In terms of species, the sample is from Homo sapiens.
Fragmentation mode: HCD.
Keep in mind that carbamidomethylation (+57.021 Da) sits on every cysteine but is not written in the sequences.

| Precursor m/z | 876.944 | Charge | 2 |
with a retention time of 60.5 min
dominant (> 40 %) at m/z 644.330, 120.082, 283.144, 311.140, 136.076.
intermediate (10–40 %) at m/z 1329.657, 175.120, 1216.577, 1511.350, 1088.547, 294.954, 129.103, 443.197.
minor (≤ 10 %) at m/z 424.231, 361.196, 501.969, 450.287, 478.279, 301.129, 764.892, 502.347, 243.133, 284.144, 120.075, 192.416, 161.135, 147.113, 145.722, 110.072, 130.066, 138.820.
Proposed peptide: YFILEESNLPWWR
Posterior probability: 0.99
Competing matches: nothing close
PTMs: none | Backbone bonds with an ion: 6 of 12 | Organism: Homo sapiens | Residues whose order the peaks leave open: Y1-F2, E5-L9, P10-W11
Peak annotations: 120.08: immonium F, 136.08: immonium Y, 175.12: y1, 243.13: internal LE, 283.14: a2, 311.14: b2, 361.20: y2, 424.23: b3, 644.33: y4, 1216.58: y9, 1329.66: y10